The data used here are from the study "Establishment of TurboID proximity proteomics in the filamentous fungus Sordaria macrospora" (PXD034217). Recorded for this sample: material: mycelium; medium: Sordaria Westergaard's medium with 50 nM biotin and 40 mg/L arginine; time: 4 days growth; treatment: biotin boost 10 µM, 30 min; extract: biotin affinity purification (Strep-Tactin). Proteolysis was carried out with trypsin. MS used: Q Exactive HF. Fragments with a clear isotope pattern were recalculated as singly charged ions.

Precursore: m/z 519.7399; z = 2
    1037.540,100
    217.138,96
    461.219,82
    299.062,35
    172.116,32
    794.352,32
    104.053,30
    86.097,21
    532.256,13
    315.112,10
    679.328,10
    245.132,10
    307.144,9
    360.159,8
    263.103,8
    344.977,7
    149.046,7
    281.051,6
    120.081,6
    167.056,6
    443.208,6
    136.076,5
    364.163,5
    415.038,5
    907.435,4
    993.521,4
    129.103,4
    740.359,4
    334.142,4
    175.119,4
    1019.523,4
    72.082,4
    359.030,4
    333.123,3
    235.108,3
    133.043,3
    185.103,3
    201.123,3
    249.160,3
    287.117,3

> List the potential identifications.
- MIDFAPGC(cam)K 0.99

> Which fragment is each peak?
217.138 a2 | 461.219 y4 | 794.352 y7 | 104.053 immonium M | 86.097 immonium L/I | 532.256 y5 | 315.112 int(PGC(cam)) | 679.328 y6 | 245.132 b2 | 307.144 y2 | 360.159 b3 | 263.103 int(DF) | 120.081 immonium F | 443.208 y4-H2O | 364.163 y3 | 907.435 y8 | 129.103 y1-H2O | 334.142 int(DFA) | 235.108 int(DF-CO) | 133.043 immonium C(cam)

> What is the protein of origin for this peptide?
Cupin type-2 domain-containing protein (SMACR_00526, A0A8S9A5J4), residues 90 to 98; it is shared, with other genes numbering 1.

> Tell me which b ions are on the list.
b2 and b3.

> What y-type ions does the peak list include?
y2, y3, y4, y5, y6, y7 and y8.